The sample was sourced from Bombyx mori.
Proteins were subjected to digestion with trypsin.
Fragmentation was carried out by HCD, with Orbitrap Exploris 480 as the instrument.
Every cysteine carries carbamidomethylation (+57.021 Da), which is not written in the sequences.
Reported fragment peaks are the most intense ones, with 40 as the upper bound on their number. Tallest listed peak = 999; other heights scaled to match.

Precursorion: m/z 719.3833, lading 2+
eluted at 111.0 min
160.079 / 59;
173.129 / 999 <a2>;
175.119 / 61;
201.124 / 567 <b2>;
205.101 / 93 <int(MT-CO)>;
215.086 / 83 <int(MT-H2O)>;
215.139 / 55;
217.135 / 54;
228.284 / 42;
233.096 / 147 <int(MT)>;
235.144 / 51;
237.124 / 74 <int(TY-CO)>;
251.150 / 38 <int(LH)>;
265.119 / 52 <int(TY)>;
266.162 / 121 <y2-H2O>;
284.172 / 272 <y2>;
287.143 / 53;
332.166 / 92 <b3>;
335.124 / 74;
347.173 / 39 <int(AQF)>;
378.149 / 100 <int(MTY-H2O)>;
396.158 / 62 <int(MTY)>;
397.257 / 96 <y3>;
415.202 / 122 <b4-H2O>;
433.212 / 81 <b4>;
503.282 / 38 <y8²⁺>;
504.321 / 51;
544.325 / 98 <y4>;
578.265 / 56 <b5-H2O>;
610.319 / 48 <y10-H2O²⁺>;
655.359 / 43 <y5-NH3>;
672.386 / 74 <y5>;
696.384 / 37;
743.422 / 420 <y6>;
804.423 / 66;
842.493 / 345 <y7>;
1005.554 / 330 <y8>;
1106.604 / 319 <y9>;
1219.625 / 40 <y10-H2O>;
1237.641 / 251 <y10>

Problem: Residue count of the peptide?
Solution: 12 residues.

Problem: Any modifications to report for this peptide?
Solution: The answer is no.

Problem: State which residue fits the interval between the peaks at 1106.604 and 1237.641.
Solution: The residue matching the gap of 131.037 is methionine (M), residue mass 131.040.

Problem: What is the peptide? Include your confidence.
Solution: SIMTYVAQFLHK, firm

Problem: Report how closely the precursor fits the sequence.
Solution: We calculate m/z 719.3816, so the error is +2.4 ppm.

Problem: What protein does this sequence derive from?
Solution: Nesprin-1 (A0A8R2LZE5), residues 414 to 425; it is shared, with other genes numbering 8.

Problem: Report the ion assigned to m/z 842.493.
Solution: It is y7 at m/z 842.493: the last 7 residues (VAQFLHK), charge 1+.